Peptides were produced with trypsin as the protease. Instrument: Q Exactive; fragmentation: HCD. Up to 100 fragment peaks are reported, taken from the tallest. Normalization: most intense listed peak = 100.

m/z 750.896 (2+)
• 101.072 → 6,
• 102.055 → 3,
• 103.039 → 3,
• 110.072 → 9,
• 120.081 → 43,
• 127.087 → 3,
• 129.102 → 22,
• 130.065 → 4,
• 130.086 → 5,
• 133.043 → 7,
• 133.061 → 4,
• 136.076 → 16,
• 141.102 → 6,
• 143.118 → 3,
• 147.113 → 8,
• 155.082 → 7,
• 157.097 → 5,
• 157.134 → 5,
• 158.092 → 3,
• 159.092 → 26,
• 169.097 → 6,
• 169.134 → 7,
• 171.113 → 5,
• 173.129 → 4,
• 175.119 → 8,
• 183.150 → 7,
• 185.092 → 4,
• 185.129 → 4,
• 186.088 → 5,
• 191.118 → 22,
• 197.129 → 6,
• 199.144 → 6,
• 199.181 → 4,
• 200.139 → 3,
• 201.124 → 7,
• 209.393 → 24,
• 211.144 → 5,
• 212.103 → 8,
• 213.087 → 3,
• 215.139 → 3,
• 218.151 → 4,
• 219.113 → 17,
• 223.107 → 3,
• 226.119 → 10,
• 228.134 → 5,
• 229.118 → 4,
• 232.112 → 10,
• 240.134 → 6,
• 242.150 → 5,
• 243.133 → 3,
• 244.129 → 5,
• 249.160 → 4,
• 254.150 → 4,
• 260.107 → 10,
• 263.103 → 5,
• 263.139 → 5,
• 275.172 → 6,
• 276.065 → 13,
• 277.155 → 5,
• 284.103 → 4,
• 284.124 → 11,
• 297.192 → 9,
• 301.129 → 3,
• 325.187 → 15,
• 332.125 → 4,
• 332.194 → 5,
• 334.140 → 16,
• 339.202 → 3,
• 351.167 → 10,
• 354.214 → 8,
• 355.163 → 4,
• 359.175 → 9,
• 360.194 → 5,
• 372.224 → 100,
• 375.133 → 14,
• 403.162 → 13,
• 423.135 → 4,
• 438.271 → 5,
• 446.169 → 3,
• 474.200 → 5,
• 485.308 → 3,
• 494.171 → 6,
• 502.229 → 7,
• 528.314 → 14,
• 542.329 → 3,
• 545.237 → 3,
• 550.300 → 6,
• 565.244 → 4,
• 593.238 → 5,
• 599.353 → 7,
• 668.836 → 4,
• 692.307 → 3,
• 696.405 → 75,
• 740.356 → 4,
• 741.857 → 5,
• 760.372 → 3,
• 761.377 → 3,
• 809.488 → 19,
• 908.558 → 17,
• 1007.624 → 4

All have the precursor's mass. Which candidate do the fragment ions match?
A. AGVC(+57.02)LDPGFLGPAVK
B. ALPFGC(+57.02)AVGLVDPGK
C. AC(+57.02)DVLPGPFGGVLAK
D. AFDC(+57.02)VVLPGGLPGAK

Candidate D: AFDC(+57.02)VVLPGGLPGAK. Number of matched b and y ions: 2 for A, 2 for B, 4 for C and 16 for D.

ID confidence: 99%
Ion assignments:
120.08 → F immonium
127.09 → PG-CO internal
129.10 → y(1)-H2O
130.09 → y(1)-NH3
133.04 → C(cam) immonium
143.12 → GL-CO internal
147.11 → y(1)
155.08 → PG internal
171.11 → GL internal
183.15 → LP-CO internal
191.12 → a(2)
199.14 → VV internal
200.14 → y(2)-H2O
201.12 → y(2)-NH3
211.14 → LP internal
212.10 → PGG internal
218.15 → y(2)
219.11 → b(2)
226.12 → PGA internal
228.13 → GGL internal
232.11 → C(+57.02)V-CO internal
260.11 → C(+57.02)V internal
263.10 → FD internal
275.17 → y(3)
276.07 → DC(+57.02) internal
325.19 → LPGG internal
334.14 → b(3)
339.20 → LPGA internal
354.21 → y(4)-H2O
359.18 → C(+57.02)VV internal
372.22 → y(4)
375.13 → DC(+57.02)V internal
423.14 → FDC(+57.02) internal
474.20 → DC(+57.02)VV internal
485.31 → y(5)
494.17 → b(4)
542.33 → y(6)
565.24 → a(5)
593.24 → b(5)
599.35 → y(7)
692.31 → b(6)
696.41 → y(8)
809.49 → y(9)
908.56 → y(10)
1007.62 → y(11)